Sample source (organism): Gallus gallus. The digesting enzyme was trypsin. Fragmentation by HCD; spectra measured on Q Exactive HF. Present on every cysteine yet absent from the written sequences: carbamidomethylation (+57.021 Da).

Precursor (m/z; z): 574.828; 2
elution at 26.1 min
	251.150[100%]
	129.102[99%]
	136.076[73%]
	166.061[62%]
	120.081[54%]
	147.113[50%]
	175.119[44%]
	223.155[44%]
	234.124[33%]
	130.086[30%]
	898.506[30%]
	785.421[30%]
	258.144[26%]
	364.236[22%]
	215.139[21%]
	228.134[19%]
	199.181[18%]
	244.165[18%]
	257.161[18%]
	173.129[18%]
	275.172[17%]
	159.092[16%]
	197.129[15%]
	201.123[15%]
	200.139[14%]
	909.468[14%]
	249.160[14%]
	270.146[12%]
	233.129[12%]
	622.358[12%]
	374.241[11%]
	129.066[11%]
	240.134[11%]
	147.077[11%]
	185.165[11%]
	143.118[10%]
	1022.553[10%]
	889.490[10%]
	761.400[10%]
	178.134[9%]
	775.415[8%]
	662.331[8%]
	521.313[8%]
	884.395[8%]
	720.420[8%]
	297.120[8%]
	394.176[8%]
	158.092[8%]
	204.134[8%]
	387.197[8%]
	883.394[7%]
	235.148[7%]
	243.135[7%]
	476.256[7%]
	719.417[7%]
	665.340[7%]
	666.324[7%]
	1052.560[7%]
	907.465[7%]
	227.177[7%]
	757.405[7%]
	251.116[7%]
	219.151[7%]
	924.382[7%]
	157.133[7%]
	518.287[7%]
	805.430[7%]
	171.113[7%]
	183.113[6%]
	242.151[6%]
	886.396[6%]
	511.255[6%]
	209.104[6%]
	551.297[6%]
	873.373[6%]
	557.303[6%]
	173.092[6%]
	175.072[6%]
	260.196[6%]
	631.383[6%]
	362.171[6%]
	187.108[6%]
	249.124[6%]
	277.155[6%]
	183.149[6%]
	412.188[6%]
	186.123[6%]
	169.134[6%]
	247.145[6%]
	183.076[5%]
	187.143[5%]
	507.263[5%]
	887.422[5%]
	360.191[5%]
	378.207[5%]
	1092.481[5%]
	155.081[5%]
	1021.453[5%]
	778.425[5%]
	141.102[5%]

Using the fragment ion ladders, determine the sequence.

From precursor m/z 574.828 and charge 2+, the neutral mass comes to 1147.641 Da.

Start at 19.018 (water plus a proton) and follow the y series from the C-terminus:
y1 147.113: +128.095 = K
y2 275.172: +128.059 = Q
y3 374.241: +99.069 = V
y4 521.313: +147.072 = F
y5 622.358: +101.045 = T
y6 785.421: +163.063 = Y
y7 898.506: +113.085 = L/I
MH+ - last y ion: 250.14 = a gap that could be H + L/I

b series from the N-terminal end, starting value H+ (1.007):
b2 251.150: +250.143 = a gap that could be H + L/I
b3 364.236: +113.086 = L/I
b(n) 775.415: +411.179 = an unresolved gap
The gap from the last b ion to the whole peptide (MH+, less water) is 355.22, which corresponds to an unresolved gap

These singly charged ions give only part of the sequence: <gap 250.143>LYTFVQK. Read L as L or I.

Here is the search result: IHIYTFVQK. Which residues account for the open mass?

The gap of 250.143 is IH, calculated 250.143.
Calculated mass 1147.639 Da; observed 1147.641 Da.

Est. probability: 99%
Assigned peaks:
- 251.15: b2
- 129.10: y1-18
- 136.08: imm(Y)
- 120.08: imm(F)
- 147.11: y1
- 223.16: a2
- 130.09: y1-17
- 898.51: y7
- 785.42: y6
- 258.14: y2-17
- 364.24: b3
- 257.16: y2-18
- 275.17: y2
- 622.36: y5
- 374.24: y3
- 775.42: b6
- 521.31: y4
- 394.18: internal-YTF-18
- 757.41: b6-18
- 518.29: y8^2
- 511.26: internal-YTFV
- 412.19: internal-YTF